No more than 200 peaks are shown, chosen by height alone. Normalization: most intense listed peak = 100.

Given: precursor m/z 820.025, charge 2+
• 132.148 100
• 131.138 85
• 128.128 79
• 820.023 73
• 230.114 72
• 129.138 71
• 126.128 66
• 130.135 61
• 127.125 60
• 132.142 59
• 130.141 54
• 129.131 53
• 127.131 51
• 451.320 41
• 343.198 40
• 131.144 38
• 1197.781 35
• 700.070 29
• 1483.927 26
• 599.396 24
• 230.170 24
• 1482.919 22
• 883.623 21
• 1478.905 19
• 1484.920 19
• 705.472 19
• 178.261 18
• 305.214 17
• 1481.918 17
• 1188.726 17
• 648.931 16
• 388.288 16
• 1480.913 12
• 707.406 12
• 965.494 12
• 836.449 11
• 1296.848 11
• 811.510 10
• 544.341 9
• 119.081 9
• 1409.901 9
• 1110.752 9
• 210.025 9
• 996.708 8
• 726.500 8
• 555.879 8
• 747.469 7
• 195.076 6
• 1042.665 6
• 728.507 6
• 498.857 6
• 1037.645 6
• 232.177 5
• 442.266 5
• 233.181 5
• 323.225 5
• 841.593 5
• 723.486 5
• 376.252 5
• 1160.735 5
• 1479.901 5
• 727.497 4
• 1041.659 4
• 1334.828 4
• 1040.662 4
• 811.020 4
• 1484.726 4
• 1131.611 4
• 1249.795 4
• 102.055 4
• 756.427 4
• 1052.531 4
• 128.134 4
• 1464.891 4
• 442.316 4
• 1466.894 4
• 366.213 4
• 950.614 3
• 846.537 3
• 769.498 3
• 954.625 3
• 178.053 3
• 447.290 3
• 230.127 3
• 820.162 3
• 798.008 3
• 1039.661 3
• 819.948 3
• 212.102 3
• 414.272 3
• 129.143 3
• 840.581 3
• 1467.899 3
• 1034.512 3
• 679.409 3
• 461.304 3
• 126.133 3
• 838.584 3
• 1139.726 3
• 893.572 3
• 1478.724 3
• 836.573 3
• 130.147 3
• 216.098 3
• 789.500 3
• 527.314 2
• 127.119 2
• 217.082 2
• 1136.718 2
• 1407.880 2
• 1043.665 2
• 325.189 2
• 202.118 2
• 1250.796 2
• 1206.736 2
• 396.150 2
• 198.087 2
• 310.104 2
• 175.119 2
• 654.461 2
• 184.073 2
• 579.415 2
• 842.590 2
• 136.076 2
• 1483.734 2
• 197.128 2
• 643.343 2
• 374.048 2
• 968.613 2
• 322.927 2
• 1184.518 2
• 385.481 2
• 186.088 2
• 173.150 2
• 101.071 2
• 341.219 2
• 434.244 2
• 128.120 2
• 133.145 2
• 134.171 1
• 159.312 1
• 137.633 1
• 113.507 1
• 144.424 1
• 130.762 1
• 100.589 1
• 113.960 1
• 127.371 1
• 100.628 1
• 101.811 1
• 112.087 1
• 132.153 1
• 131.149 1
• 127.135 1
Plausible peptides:
- TQLVSNLK[+304.2071]K[+304.2071] [secure]
Share of listed intensity explained: 70%; Bond coverage: 8 of 8; Protein: Aspartate aminotransferase, mitochondrial (Got2, P05202); Residues the ladder does not order: none
Peak labels: reporter ion = 132.148, reporter ion = 131.138, reporter ion = 128.128, prec²⁺ = 820.023, b_2 = 230.114, reporter ion = 129.138, reporter ion = 126.128, reporter ion = 130.135, reporter ion = 127.125, reporter ion = 132.142, reporter ion = 130.141, reporter ion = 129.131, reporter ion = 127.131, y_1 = 451.320, b_3 = 343.198, reporter ion = 131.144, y_5 = 1197.781, y_5²⁺ = 599.396, y_2 = 883.623, y_7²⁺ = 705.472, intact tag = 305.214, b_8 = 1188.726, y_6²⁺ = 648.931, y_6 = 1296.848, prec-NH3²⁺ = 811.510, y_4 = 1110.752, y_3 = 996.708, y_4²⁺ = 555.879, int. SNLK[+304.2071] = 747.469, b_4 = 442.266, a_8 = 1160.735, prec-H2O²⁺ = 811.020, b_7 = 756.427, reporter ion = 128.134, y_8²⁺ = 769.498, b_2-H2O = 212.102, a_4 = 414.272, reporter ion = 129.143, reporter ion = 126.133, reporter ion = 130.147, reporter ion = 127.119, b_3-H2O = 325.189, a_2 = 202.118, b_6 = 643.343, immonium Q = 101.071, int. QLV = 341.219, reporter ion = 133.145, reporter ion = 132.153, reporter ion = 131.149, reporter ion = 127.135

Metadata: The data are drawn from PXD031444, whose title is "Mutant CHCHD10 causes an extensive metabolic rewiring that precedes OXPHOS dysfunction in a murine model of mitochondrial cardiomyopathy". Origin (species): Mus musculus. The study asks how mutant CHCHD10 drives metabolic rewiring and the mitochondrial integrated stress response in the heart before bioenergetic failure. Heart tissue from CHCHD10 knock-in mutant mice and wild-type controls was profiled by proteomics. The digesting enzyme was trypsin. The spectra come from Orbitrap Fusion Lumos, and fragmentation was by HCD.